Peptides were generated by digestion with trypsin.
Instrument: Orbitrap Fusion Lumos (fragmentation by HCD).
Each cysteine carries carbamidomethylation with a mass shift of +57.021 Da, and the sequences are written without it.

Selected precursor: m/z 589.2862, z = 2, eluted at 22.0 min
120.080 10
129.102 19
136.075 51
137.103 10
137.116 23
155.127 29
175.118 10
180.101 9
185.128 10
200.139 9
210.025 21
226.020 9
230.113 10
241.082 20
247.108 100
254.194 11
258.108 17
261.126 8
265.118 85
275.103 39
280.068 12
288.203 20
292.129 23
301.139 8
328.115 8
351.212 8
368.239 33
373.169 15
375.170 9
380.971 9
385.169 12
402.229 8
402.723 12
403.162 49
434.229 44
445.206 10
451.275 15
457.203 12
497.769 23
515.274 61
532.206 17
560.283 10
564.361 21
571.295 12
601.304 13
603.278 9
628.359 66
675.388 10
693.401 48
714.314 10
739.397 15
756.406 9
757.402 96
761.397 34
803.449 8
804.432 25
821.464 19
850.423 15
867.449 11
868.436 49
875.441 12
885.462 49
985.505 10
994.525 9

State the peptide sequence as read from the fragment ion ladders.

The precursor m/z of 589.2862 at charge 2+ translates to a neutral mass of 1176.558 Da.

From a start of water plus a proton (19.018), the y ions read from the C-terminal end:
y1 155.127: +136.109 = K(+8.01)
y2 254.194: +99.067 = V
y3 368.239: +114.045 = N
y4 515.274: +147.035 = M(+15.99)
y5 628.359: +113.085 = L/I
y6 757.402: +129.043 = E
y7 885.462: +128.060 = Q
From the end of the y ladder to the whole peptide (MH+): 292.10 = a gap consistent with E + Y

Together the steps give [gap 292.10]QELM[Oxidation]NVK[Label:13C(6)15N(2)], with each open stretch written as its mass. L is written for L/I.

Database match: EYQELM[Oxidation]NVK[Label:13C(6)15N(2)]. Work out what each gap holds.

292.10 = EY (calculated 292.106)
Total: 1176.558 Da calculated, 1176.558 Da from the precursor.

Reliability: 99%
Interpreted peaks:
136.08 → imm. Y
137.12 → y1-H2O
155.13 → y1
230.11 → internal-QE-CO
254.19 → y2
258.11 → internal-QE
261.13 → internal-LM[Oxidation]
265.12 → a2
275.10 → b2-H2O
292.13 → internal-YQ
351.21 → y3-NH3
368.24 → y3
375.17 → internal-LM[Oxidation]N
403.16 → b3-H2O
434.23 → y7-H2O^2+
451.28 → y4-CH4SO
515.27 → y4
532.21 → b4-H2O
564.36 → y5-CH4SO
628.36 → y5
693.40 → y6-CH4SO
739.40 → y6-H2O
757.40 → y6
821.46 → y7-CH4SO
867.45 → y7-H2O
868.44 → y7-NH3
885.46 → y7